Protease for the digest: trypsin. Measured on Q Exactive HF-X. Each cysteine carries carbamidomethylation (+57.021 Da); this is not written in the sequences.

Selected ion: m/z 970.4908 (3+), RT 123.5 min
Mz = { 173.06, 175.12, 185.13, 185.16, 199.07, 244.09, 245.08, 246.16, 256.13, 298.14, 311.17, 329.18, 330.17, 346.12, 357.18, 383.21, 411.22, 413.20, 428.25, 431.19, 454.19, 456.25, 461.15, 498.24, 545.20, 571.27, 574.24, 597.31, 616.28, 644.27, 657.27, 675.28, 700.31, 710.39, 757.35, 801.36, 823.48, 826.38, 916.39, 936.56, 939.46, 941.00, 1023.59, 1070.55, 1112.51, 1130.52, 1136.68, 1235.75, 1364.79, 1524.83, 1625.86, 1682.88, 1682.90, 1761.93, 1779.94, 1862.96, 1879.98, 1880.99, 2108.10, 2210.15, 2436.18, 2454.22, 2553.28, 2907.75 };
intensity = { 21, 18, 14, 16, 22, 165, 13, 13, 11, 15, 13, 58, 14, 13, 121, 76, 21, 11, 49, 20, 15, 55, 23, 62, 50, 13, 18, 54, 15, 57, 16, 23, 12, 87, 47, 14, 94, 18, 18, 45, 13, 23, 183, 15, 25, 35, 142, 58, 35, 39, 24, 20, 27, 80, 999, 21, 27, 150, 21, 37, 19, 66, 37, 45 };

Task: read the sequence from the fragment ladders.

A neutral mass of 2908.451 Da follows from the precursor at m/z 970.4908 with charge 3+.

y ladder, starting at 19.018 for water plus a proton, read from the C-terminus:
y1 175.12: +156.10 = R
y2 246.16: +71.04 = A
y3 383.21: +137.05 = H
y4 498.24: +115.03 = D
y5 597.31: +99.07 = V
y6 710.39: +113.08 = L/I
y7 823.48: +113.09 = L/I
y8 936.56: +113.08 = L/I
y9 1023.59: +87.03 = S
y10 1136.68: +113.09 = L/I
y11 1235.75: +99.07 = V
y12 1364.79: +129.04 = E
y13 1524.83: +160.04 = C(+57.02)
y14 1625.86: +101.03 = T
y15 1682.88: +57.02 = G
y16 1779.94: +97.06 = P
y17 1880.99: +101.05 = T
y? 2210.15: +329.16 = a gap (residues unknown)
y? 2454.22: +244.07 = a gap, perhaps D + E, or M(+15.99) + P
y? 2553.28: +99.06 = V
Remainder from the last y ion to MH+: 356.18 = a gap (residues unknown)

With a proton (1.007) as the starting point, the b ladder from the N-terminus reads:
b2 173.06: +172.05 = a gap, perhaps D + G
b3 244.09: +71.03 = A
b4 357.18: +113.09 = L/I
b5 456.25: +99.07 = V
b6 571.27: +115.02 = D
b7 700.31: +129.04 = E
b8 801.36: +101.05 = T
b9 916.39: +115.03 = D
b11 1130.52: +214.13 = a gap, perhaps L/I + T

From b 916.39, y 1880.99 and the neutral mass: 113.09 = L/I

Putting the steps together: <172.05>ALVDETDLTPGTCEVLSLLLVDHAR. This is not a full sequence. Each L may be isoleucine.

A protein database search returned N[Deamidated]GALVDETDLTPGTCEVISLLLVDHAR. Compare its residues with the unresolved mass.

N[Deamidated]G weighs 172.048, for the gap of 172.05.
Peptide mass: 2908.449 Da (calculated).

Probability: 98%
Identified fragments:
  173.06 b2+
  175.12 y1+
  185.13 AL internal
  244.09 b3+
  245.08 DE internal
  246.16 y2+
  256.13 TPG internal
  329.18 a4+
  330.17 TDL internal
  346.12 DET internal
  357.18 b4+
  383.21 y3+
  428.25 a5+
  456.25 b5+
  461.15 DETD internal
  498.24 y4+
  545.20 PGTCE internal
  571.27 b6+
  597.31 y5+
  644.27 PGTCEV internal
  700.31 b7+
  710.39 y6+
  801.36 b8+
  823.48 y7+
  916.39 b9+
  936.56 y8+
  941.00 y17++
  1023.59 y9+
  1112.51 b11-H2O+
  1130.52 b11+
  1136.68 y10+
  1235.75 y11+
  1364.79 y12+
  1524.83 y13+
  1625.86 y14+
  1682.88 y15+
  1761.93 y16-H2O+
  1779.94 y16+
  1862.96 y17-H2O+
  1880.99 y17+
  2210.15 y20+
  2454.22 y22+
  2553.28 y23+